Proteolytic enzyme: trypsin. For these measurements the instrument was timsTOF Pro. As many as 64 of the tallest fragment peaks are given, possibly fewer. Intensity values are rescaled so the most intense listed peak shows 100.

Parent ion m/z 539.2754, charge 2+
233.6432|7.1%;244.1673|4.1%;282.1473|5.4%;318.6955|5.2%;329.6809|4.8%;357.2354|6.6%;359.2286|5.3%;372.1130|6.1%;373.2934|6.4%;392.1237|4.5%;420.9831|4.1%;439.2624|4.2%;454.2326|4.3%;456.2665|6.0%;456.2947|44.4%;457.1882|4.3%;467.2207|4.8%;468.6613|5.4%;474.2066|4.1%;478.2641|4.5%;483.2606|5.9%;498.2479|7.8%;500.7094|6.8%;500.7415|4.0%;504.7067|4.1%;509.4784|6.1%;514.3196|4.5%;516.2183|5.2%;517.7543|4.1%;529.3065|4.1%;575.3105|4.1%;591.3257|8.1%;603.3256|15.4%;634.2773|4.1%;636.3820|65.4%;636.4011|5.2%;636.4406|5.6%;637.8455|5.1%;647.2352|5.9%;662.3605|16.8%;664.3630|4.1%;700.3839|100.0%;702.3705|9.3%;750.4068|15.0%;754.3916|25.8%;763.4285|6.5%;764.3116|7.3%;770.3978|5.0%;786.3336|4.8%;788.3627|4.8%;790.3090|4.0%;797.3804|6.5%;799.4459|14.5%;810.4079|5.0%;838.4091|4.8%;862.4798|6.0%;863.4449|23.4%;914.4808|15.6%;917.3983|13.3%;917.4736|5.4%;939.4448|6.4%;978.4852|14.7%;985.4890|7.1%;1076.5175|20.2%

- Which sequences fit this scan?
  VDYPM(+15.99)PAIR - 0.99

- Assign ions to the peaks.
  m/z 456.2947: y4
m/z 603.3256: y5
m/z 700.3839: y6
m/z 863.4449: y7
m/z 978.4852: y8
m/z 439.2624: y4-NH3
m/z 636.3820: y6-CH4SO
m/z 799.4459: y7-CH4SO
m/z 914.4808: y8-CH4SO

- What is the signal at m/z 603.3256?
  For m/z 603.3256, the assignment is y5: the last 5 residues (MPAIR), charge 1+.

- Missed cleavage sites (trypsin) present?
  Missed cleavages: none.